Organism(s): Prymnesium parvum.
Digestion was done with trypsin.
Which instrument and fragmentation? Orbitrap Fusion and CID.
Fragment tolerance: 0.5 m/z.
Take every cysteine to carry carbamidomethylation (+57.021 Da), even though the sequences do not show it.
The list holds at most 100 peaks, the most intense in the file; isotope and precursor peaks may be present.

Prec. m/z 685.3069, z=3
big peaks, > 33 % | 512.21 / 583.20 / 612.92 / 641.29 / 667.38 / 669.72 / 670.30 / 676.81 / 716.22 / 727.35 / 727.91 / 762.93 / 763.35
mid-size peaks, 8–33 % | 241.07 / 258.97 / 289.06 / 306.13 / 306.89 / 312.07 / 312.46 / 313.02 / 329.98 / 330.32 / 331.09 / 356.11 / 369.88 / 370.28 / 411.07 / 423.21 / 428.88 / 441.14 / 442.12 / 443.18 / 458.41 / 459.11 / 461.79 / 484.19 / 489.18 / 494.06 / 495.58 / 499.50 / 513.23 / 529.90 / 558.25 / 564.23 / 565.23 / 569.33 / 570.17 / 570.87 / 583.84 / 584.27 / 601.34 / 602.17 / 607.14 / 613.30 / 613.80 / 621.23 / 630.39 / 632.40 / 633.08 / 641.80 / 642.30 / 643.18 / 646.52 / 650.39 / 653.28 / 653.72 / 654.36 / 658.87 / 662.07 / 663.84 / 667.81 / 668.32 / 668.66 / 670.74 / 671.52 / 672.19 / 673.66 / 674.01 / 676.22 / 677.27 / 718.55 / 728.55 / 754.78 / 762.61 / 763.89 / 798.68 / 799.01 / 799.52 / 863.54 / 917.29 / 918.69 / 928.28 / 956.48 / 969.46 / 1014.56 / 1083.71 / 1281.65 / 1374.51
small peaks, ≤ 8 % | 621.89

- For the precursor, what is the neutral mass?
  2052.899 Da, where the mass equals 3 times (m/z − 1.00728).

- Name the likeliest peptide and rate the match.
  EAEEAADGGSSQLAGPHASGGR [0.99]

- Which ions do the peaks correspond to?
  - 289.06: y3
- 369.88: y8(2+)
- 569.33: y12(2+)
- 612.92: y13(2+)
- 1281.65: y14
- 641.29: y14(2+)
- 669.72: y15(2+)
- 727.35: y16(2+)
- 763.35: y17(2+)
- 798.68: y18(2+)
- 329.98: b3
- 459.11: b4
- 601.34: b6
- 716.22: b7
- 917.29: b10
- 658.87: b14(2+)
- 312.07: b3-18
- 512.21: b5-18
- 583.20: b6-18
- 441.14: b4-18 or y15-18(3+)
- 513.23: b5-18 isotope
- 602.17: b6 isotope